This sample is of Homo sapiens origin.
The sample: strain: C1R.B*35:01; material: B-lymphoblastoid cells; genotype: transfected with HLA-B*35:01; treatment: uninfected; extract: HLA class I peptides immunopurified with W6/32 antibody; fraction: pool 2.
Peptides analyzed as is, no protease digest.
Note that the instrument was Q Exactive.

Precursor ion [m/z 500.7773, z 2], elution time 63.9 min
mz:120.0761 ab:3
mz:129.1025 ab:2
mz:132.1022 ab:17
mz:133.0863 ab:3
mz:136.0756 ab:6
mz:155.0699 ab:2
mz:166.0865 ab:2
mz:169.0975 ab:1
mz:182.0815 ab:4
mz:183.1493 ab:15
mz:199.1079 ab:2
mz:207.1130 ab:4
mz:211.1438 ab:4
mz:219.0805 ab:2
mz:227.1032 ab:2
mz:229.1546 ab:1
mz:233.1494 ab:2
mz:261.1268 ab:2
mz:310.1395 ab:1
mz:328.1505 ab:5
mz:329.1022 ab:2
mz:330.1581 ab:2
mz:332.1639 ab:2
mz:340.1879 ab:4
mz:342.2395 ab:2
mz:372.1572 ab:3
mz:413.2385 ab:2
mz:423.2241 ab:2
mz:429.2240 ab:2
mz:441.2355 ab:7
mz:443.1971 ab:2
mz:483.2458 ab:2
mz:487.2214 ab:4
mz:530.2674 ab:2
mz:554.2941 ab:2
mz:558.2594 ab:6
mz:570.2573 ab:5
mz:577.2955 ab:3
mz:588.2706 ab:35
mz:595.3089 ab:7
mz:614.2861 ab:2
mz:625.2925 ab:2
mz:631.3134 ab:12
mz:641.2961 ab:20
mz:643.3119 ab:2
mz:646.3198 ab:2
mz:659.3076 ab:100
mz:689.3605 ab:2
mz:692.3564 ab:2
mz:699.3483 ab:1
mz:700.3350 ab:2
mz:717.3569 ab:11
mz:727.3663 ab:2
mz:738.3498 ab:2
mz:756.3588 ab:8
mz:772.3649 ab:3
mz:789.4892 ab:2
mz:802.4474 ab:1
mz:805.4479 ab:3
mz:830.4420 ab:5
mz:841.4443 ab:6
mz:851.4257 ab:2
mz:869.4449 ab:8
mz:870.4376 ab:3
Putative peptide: TPEIM[Oxidation]APIL
Assignment confidence: 99%
Also possible: -
PTMs: oxidation on M5
Chemical formula: C45H77N9O14S
Precursor error: +9.0 ppm
Matched intensity: 75%
Backbone bonds with an ion: 7 of 8
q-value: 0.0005
Species: Homo sapiens
Observed mass: 999.540 Da
Order not shown by the fragments: T1-P2
Explained peaks: 132.1022 (y1), 169.0975 (int(AP)), 183.1493 (int(PI-CO)), 199.1079 (b2), 211.1438 (int(PI)), 219.0805 (int(M[Oxidation]A)), 227.1032 (int(PE)), 261.1268 (int(IM[Oxidation])), 310.1395 (b3-H2O), 328.1505 (b3), 332.1639 (int(IM[Oxidation]A)), 340.1879 (int(PEI)), 342.2395 (y3), 413.2385 (a4), 423.2241 (b4-H2O), 441.2355 (b4), 487.2214 (int(PEIM[Oxidation])), 558.2594 (int(PEIM[Oxidation]A)), 570.2573 (b5-H2O), 588.2706 (b5), 595.3089 (b6-CH4SO), 631.3134 (a6), 641.2961 (b6-H2O), 659.3076 (b6), 738.3498 (b7-H2O), 756.3588 (b7), 805.4479 (b8-CH4SO), 841.4443 (a8), 869.4449 (b8)